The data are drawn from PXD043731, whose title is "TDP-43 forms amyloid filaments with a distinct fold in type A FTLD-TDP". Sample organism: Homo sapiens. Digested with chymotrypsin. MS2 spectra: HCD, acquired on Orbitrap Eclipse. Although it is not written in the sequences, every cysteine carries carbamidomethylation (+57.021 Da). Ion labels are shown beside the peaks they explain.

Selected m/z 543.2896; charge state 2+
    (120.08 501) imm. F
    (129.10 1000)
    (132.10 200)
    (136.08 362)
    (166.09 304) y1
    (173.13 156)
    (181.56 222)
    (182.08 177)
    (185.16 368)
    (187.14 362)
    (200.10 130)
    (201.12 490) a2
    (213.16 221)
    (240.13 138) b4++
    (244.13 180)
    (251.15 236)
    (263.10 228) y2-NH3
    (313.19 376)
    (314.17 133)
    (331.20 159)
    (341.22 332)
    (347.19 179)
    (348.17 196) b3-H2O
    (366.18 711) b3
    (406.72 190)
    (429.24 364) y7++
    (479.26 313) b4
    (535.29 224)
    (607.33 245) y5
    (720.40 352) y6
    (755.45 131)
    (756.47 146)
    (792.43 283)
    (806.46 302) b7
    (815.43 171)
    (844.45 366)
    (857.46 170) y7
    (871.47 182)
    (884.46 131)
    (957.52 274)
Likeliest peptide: DLHLKAQNF
Chance of being right: 99%
Other possibilities: none close
Modifications: none; Calculated mass: 1084.5665 Da; Mass error: -1.7 ppm; Matched intensity: 38%; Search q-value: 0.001; Protein match: Dedicator of cytokinesis protein 4 (DOCK4, Q8N1I0); Position in protein: 1208-1216; Order not shown by the fragments: D1-L2, K5-Q7